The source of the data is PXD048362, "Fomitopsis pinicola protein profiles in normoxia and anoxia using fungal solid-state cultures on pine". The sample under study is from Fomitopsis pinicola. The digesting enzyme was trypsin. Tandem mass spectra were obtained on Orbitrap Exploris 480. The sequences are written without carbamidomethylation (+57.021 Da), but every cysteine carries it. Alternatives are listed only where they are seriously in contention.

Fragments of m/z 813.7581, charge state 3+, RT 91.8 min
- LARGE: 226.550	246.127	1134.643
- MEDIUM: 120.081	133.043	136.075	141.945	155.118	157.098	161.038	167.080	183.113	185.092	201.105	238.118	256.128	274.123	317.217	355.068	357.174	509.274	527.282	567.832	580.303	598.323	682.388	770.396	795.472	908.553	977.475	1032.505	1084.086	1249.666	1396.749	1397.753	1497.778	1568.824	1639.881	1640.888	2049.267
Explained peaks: [(317.217, "y3"), (682.388, "y6"), (795.472, "y7"), (908.553, "y8"), (1134.643, "y10"), (567.832, "y10^2+"), (1249.666, "y11"), (1396.749, "y12"), (1497.778, "y13"), (1568.824, "y14"), (1639.881, "y15"), (274.123, "b2"), (133.043, "a1"), (246.127, "a2"), (157.098, "internal-VG"), (167.080, "internal-PS-H2O"), (185.092, "internal-PS"), (238.118, "internal-PSA-H2O"), (256.128, "internal-PSA"), (357.174, "internal-PSAT"), (527.282, "internal-PSATGL"), (120.081, "imm F"), (1397.753, "y12 13C"), (1640.888, "y15 13C")]
Interpretation: CLPSATGLAATFDPELIHEVGLK
Match probability: 0.99
Mods: only the fixed ones; Calculated monoisotopic mass: 2438.2515 Da; Precursor mass error: +0.4 ppm; Intensity explained: 67%; Cleavages seen: 11 of 22; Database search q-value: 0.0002; Protein match: beta-glucosidase (FOMPIDRAFT_80649, S8DU32); Precursor neutral mass: 2438.252 Da